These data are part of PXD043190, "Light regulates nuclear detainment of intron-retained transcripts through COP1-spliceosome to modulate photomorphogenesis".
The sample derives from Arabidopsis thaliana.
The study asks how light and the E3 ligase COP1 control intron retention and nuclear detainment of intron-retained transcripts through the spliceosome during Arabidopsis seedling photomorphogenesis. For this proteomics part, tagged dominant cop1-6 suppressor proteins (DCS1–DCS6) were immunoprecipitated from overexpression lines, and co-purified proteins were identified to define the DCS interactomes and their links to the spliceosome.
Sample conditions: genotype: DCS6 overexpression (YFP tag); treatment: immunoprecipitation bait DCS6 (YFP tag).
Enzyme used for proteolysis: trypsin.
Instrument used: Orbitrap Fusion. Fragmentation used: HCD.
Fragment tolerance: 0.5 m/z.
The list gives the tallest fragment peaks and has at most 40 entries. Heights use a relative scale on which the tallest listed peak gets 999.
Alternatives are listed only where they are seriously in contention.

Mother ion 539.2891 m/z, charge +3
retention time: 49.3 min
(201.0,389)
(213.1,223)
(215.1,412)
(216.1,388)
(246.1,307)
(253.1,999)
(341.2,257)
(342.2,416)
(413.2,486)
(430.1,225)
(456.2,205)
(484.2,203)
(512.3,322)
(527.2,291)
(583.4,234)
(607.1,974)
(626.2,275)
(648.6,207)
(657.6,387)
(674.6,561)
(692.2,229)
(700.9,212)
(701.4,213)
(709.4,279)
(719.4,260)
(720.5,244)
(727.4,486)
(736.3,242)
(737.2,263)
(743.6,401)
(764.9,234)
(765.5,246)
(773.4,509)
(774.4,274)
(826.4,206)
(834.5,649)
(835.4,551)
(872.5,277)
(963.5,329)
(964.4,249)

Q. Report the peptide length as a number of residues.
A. It has 16 residues.

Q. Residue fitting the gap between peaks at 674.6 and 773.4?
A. The match is valine (V): gap 98.8, residue mass 99.1.

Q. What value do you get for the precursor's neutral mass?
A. Computed: 1614.845 Da. Method: (m/z − 1.00728) × 3.

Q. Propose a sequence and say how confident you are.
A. SGASTPDKVVEDALVK [99%]

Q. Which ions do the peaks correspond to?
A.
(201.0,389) none
(213.1,223) none
(215.1,412) none
(216.1,388) none
(246.1,307) y2
(253.1,999) none
(341.2,257) y3-H2O
(342.2,416) none
(413.2,486) none
(430.1,225) none
(456.2,205) none
(484.2,203) none
(512.3,322) none
(527.2,291) none
(583.4,234) none
(607.1,974) y11 2+
(626.2,275) none
(648.6,207) none
(657.6,387) y12 2+
(674.6,561) y6
(692.2,229) none
(700.9,212) y13 2+
(701.4,213) none
(709.4,279) none
(719.4,260) none
(720.5,244) none
(727.4,486) none
(736.3,242) y14 2+
(737.2,263) none
(743.6,401) none
(764.9,234) y15 2+
(765.5,246) none
(773.4,509) y7
(774.4,274) y7 iso1
(826.4,206) b9-NH3
(834.5,649) none
(835.4,551) none
(872.5,277) y8
(963.5,329) none
(964.4,249) none

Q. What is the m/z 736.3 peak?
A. Ion y14 2+ is the peak at m/z 736.3: the last 14 residues (ASTPDKVVEDALVK), charge 2+.

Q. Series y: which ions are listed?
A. y2, y6, y7, y8, y11, y12, y13, y14 and y15.

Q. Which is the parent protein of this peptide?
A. 4-hydroxy-3-methylbut-2-enyl diphosphate reductase, chloroplastic (ISPH, Q94B35), residues 438 to 453; number of other genes with the same peptide: 1.

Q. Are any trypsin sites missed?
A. Yes; the enzyme missed 1, after K8.